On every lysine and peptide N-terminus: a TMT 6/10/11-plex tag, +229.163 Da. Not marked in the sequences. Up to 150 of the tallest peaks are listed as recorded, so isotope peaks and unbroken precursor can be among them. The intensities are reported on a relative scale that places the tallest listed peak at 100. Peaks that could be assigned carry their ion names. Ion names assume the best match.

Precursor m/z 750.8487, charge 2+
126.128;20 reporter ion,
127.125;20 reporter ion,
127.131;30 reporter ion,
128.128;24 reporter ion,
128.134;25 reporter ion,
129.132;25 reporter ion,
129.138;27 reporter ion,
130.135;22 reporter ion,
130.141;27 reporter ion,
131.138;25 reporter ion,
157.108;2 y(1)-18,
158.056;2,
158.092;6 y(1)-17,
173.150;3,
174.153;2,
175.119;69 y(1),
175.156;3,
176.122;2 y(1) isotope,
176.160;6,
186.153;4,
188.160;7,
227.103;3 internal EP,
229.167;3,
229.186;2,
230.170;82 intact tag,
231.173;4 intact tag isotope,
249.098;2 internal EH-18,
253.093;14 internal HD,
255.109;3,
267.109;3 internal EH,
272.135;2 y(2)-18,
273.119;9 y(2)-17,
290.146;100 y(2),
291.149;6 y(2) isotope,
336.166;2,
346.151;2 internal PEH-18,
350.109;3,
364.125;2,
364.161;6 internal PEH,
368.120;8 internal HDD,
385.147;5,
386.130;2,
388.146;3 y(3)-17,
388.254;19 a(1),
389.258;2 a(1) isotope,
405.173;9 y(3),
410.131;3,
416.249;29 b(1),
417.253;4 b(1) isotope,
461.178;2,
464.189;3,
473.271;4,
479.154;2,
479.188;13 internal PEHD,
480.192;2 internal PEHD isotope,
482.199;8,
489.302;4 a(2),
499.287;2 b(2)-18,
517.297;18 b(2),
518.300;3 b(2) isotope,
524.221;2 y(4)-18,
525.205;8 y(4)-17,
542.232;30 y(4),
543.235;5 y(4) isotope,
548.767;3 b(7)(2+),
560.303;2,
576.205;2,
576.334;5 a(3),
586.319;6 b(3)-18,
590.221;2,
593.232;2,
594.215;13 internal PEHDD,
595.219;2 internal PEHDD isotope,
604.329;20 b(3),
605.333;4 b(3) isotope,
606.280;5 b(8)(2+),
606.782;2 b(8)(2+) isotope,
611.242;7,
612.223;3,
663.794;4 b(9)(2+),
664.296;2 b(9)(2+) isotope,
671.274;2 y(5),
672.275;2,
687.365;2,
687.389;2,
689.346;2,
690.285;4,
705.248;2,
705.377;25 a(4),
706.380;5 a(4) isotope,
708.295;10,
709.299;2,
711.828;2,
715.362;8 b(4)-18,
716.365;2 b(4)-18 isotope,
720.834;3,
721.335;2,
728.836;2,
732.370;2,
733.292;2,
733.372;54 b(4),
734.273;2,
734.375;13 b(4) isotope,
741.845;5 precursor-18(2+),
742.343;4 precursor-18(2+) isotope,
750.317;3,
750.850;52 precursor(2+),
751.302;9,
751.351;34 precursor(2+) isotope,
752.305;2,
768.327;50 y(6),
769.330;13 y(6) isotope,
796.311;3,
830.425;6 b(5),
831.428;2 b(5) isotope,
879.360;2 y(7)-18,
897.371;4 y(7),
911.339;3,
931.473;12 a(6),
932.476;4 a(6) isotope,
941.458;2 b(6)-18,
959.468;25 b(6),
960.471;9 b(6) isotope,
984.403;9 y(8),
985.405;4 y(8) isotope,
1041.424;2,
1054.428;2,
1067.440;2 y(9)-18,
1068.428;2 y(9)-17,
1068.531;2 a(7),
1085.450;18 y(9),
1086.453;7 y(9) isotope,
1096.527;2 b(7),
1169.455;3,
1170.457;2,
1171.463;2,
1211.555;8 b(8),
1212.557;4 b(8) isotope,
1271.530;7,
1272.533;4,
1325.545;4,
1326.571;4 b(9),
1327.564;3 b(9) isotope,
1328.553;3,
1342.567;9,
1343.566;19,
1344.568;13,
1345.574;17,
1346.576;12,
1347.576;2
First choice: WTSEPEHDDR
Probability: 99%
Formula: C61[13C]4H94N17[15N]O23
Calculated monoisotopic mass: 1499.6844 Da
Intensity explained: 83%
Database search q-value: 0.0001
Source protein: Cytochrome c1, heme protein, mitochondrial (Cyt-c1, Q9VRL0)
Stretches of unproven order: none

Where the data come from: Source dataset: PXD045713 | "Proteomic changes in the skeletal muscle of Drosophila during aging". The sample originates from Drosophila melanogaster. The study asks how the skeletal muscle proteome of Drosophila changes with age, as part of work on the ubiquitin-conjugating enzyme UBE2D/eff in proteostasis. Thoraces from young (1-week) and old (8-week) male w1118 flies (5 biological replicates each) were TMT-labelled, pooled and fractionated, so every run holds all samples. The sample: run type: fraction series; strain: w1118; material: thorax (skeletal muscle), male; mixed conditions: age 1 week and 8 weeks; fraction: 6. The proteins had been digested by trypsin. Instrument: Orbitrap Fusion; fragmentation: HCD.